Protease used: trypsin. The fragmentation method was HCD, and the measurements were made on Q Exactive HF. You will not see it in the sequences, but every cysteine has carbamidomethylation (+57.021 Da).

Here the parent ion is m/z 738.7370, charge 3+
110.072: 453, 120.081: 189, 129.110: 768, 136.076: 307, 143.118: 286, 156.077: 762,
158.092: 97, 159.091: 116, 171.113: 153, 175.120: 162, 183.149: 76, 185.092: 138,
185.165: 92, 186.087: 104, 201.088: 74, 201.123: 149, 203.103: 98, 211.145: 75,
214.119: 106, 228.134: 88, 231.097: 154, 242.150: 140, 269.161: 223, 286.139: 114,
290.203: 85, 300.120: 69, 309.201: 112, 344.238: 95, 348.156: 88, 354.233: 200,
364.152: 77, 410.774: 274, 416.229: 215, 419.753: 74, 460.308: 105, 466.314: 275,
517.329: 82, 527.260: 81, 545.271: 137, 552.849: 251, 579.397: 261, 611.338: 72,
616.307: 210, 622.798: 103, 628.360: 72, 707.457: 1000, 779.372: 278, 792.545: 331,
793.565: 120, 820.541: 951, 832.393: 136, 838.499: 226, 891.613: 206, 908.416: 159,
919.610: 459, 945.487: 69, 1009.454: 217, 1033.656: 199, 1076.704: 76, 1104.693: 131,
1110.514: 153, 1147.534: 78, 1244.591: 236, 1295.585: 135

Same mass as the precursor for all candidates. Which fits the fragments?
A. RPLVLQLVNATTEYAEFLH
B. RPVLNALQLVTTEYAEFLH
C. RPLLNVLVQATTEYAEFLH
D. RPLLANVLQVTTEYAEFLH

Choice A (RPLVLQLVNATTEYAEFLH). Count the b and y ions that match: 23 for A, 12 for B, 13 for C and 11 for D.

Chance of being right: 99%
Peak identities:
110.072: imm(H)
120.081: imm(F)
136.076: imm(Y)
156.077: y1
158.092: int NA-CO
175.120: b3-H2O^2
183.149: int PL-CO
185.092: int TT-H2O
186.087: int NA
201.088: int AE
203.103: int TT
211.145: int PL
214.119: int VN
231.097: int TE
242.150: int LQ
269.161: y2
290.203: b5^2
348.156: int AEF
354.233: b6^2
364.152: int EYA
410.774: b7^2
416.229: y3
460.308: b8^2
466.314: b4
517.329: b9^2
527.260: y4-H2O
545.271: y4
552.849: b10^2
579.397: b5
616.307: y5
707.457: b6
779.372: y6
792.545: a7
820.541: b7
891.613: a8
908.416: y7
919.610: b8
1009.454: y8
1033.656: b9
1104.693: b10
1110.514: y9
1295.585: y11